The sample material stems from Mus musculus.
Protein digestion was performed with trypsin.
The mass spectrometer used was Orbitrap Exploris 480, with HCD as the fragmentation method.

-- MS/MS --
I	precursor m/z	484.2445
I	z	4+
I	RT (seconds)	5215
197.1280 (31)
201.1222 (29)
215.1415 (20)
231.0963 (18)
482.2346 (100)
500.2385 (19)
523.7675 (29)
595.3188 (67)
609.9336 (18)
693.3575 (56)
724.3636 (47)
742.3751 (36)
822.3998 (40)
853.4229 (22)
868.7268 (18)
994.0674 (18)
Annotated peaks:
* 693.36 = y(6)
* 822.40 = y(7)
* 853.42 = y(14)^2+
* 742.38 = b(6)
* 482.23 = b(4)-18
* 595.32 = b(5)-18
* 724.36 = b(6)-18
* 201.12 = a(2)
* 231.10 = int(ET)
ID: EVRDLEEQIETEMGKK
Estimated confidence: fairly high
Chemical formula: C80H136N22O31S | Calculated monoisotopic mass: 1932.9463 Da | Precursor mass error: +1.4 ppm | Organism: Mus musculus | Residues whose order the peaks leave open: E1-V2, R3-E6, E7-I9, T11-K16